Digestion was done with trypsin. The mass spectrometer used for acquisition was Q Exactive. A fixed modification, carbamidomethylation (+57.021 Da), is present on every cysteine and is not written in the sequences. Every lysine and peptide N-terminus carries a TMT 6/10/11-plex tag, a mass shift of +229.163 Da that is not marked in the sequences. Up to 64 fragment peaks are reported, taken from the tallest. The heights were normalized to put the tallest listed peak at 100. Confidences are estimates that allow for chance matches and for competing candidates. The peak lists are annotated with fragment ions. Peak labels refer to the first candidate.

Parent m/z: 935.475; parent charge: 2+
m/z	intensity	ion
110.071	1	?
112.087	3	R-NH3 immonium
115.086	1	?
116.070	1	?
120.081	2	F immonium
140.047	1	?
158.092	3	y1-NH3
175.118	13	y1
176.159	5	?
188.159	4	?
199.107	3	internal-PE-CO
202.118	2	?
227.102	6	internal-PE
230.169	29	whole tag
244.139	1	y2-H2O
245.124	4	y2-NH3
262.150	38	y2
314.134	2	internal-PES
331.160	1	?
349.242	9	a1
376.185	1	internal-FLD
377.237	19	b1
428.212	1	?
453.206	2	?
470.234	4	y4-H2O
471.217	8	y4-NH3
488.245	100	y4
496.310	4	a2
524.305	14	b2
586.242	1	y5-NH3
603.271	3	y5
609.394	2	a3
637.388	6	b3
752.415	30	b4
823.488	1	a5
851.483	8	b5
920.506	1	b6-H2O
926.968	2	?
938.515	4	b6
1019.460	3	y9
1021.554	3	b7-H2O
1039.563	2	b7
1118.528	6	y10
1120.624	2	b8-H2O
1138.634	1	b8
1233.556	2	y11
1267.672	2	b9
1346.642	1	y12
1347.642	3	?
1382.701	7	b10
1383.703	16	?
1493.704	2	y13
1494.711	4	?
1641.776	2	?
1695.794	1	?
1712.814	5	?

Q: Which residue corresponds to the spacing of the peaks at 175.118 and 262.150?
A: Taking the difference yields 87.032, in agreement with serine (S), residue mass 87.032.

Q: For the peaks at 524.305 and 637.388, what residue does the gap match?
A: Difference 113.083, in line with leucine or isoleucine (L/I) (residue mass 113.084).

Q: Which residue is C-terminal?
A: It is arginine (R).

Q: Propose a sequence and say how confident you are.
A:
1. FFLDVSTVEDPESR (confidence 99%)

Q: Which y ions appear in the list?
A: y1, y2, y4, y5, y9, y10, y11, y12 and y13.

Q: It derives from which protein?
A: Ras-GAP domain-containing protein (NEMVEDRAFT_v1g218988, A7SXE3), residues 353 to 366.

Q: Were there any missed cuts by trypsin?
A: None were missed.

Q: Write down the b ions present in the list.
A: b1, b2, b3, b4, b5, b6, b7, b8, b9 and b10.